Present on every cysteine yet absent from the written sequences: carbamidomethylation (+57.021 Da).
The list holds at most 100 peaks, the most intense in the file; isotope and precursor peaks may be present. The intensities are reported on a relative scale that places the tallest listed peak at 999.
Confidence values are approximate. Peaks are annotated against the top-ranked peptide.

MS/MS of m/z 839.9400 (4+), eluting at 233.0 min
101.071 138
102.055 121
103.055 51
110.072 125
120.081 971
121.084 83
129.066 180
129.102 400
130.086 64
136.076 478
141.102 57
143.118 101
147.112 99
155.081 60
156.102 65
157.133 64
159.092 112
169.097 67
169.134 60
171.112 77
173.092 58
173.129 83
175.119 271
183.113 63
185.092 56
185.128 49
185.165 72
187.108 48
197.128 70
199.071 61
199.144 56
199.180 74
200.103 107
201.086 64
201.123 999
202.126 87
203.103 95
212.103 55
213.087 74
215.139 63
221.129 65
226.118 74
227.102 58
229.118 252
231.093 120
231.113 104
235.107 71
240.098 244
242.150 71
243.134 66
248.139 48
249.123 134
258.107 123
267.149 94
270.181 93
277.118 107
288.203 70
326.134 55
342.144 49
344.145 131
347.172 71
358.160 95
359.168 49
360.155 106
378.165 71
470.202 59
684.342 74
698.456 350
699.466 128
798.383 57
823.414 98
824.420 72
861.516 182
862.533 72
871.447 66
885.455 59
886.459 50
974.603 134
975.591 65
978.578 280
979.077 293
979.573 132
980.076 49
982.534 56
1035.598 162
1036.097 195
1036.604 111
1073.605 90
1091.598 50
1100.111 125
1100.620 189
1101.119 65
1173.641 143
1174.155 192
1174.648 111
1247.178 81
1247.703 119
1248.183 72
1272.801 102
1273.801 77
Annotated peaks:
175.119  y1
288.203  y2
698.456  y6
861.516  y7
974.603  y8
1272.801  y11
978.578  y17^2
1035.598  y18^2
1100.111  y19^2
1173.641  y20^2
1247.178  y21^2
229.118  b2
358.160  b3
1091.598  y19-17^2
201.123  a2
141.102  int. PA-28
143.118  int. GL-28
169.097  int. PA
171.112  int. GL
185.092  int. PD-28
197.128  int. TL-18
212.103  int. NP
213.087  int. PD
215.139  int. TL
221.129  int. FT-28
231.113  int. FT-18
240.098  int. EQ-18
243.134  int. IE
249.123  int. FT
258.107  int. EQ
277.118  int. EF
360.155  int. FTE-18
378.165  int. FTE
684.342  int. PAFRPD
101.071  imm. Q
102.055  imm. E
120.081  imm. F
136.076  imm. Y
121.084  imm. F+i
202.126  a2+i
699.466  y6+i
979.077  y17^2+i
979.573  y17^2+2i
980.076  y17^2+3i
1036.097  y18^2+i
1036.604  y18^2+2i
1100.620  y19^2+i
1101.119  y19^2+2i
1273.801  y11+i
Match: DIEQFTEFFENPAFRPDGLKLYPTLVIR at M+1
Confidence: fairly high
Protein match: Elongator complex protein 3 (ELP3, Q9H9T3)
Position in protein: 297-324
Species: Homo sapiens
Order not shown by the fragments: D1-I2, Q4-E7, P12-D17, G18-K20, P23-V26

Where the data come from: The specimen is from Homo sapiens. Peptides were generated by digestion with trypsin. Peptide fragmentation: HCD.